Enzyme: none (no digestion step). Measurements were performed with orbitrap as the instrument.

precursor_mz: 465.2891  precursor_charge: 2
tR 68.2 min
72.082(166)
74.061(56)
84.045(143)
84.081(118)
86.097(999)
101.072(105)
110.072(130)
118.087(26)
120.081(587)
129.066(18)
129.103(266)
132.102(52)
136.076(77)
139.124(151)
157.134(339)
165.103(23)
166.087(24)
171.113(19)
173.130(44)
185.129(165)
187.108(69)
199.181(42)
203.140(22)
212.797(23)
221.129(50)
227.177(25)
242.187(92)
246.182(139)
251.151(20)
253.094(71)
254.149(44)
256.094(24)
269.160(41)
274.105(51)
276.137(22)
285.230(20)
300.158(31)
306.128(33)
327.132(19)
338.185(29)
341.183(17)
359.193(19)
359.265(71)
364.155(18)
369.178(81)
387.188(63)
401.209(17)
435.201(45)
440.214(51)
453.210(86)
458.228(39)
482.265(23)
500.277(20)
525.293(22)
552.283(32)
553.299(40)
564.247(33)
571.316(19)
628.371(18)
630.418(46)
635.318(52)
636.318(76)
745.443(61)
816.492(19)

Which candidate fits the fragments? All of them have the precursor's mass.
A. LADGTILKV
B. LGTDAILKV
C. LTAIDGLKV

A
Matched b and y ions by option: 10 for A, 8 for B and 5 for C.

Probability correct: 0.99
Assignments: 118.087 [y1] | 246.182 [y2] | 359.265 [y3] | 630.418 [y6] | 745.443 [y7] | 816.492 [y8] | 185.129 [b2] | 300.158 [b3] | 458.228 [b5] | 571.316 [b6] | 440.214 [b5-H2O] | 553.299 [b6-H2O] | 157.134 [a2] | 199.181 [int(IL-CO)] | 227.177 [int(IL)] | 242.187 [int(LK)] | 256.094 [int(DGT-H2O)] | 274.105 [int(DGT)] | 387.188 [int(DGTI)] | 72.082 [immonium V] | 74.061 [immonium T] | 84.081 [immonium K-NH3] | 86.097 [immonium L/I]